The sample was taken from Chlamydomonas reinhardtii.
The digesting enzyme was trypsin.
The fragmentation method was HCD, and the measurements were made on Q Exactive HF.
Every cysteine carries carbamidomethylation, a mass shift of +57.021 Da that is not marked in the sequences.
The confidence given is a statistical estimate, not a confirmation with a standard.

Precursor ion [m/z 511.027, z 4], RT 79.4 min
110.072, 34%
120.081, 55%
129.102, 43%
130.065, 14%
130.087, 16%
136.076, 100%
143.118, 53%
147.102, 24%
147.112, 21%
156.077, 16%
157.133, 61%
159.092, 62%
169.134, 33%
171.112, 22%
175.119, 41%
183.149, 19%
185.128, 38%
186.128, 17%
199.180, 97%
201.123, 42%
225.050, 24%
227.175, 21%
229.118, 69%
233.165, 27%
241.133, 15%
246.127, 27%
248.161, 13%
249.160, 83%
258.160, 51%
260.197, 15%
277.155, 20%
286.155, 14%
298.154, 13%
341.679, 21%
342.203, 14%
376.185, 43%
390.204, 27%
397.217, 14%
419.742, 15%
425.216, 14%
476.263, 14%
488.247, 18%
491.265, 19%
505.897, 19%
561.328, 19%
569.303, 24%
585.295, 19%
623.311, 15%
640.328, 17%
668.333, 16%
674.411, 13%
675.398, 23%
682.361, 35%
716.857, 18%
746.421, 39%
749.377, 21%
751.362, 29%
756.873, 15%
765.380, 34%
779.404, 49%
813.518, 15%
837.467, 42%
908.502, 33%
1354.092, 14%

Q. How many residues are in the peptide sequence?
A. It contains 18 residues.

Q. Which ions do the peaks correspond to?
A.
| m/z | ion |
|---|---|
| 110.07 | H immonium |
| 159.09 | W immonium |
| 175.12 | y1 |
| 199.18 | a2 |
| 227.18 | b2 |
| 341.68 | y6 2+ |
| 390.20 | y7 2+ |
| 488.25 | y4 |
| 585.30 | y5 |
| 668.33 | y12 2+ |
| 682.36 | y6 |
| 716.86 | y13 2+ |
| 756.87 | y14-NH3 2+ |
| 765.38 | y14 2+ |
| 779.40 | y7 |

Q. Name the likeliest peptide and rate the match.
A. LLWVPPHGPHQPPPPTDR (prob. 99%)
Another precursor seems to contribute: LAYLEATLK, charge 2, m/z 511.30; its peaks: y1 147.11, b2 185.13, y2 260.20, y5 561.33, y6 674.41, y7 837.47, y8 908.50